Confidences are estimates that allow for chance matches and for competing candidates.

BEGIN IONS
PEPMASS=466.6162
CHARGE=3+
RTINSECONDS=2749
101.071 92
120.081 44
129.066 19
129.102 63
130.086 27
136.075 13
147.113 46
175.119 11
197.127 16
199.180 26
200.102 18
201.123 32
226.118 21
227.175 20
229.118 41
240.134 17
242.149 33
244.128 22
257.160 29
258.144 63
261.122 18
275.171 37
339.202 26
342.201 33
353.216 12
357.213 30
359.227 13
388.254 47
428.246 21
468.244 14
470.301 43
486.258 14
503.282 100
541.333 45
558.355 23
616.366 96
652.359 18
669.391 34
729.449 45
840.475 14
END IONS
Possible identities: {"DKILAQLLDLQK": "99%"}
Theoretical neutral mass: 1396.8290 Da; Precursor mass error: -1.6 ppm; Share of listed intensity explained: 83%; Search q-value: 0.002
What each peak is: Q immonium = 101.071 | y1-H2O = 129.102 | y1-NH3 = 130.086 | y1 = 147.113 | internal IL-CO = 199.180 | internal AQ = 200.102 | internal LD-CO = 201.123 | b2-H2O = 226.118 | internal IL = 227.175 | internal LD = 229.118 | internal QL = 242.149 | b2 = 244.128 | y2-H2O = 257.160 | y2-NH3 = 258.144 | y2 = 275.171 | b3-H2O = 339.202 | internal LLD = 342.201 | b3 = 357.213 | y3 = 388.254 | b4 = 470.301 | y4-NH3 = 486.258 | y4 = 503.282 | b5 = 541.333 | y5 = 616.366 | b6-NH3 = 652.359 | b6 = 669.391 | y6 = 729.449 | y7-NH3 = 840.475

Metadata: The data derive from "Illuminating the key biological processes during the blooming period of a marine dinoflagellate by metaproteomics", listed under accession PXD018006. Material from Prorocentrum donghaiense was analysed. Sample details: material: cells (field phytoplankton); setting: coastal sea, dinoflagellate bloom area; extract: tryptic peptides, high-pH reversed-phase fraction. The protease used was trypsin. The spectra come from Q Exactive HF, and fragmentation was by HCD.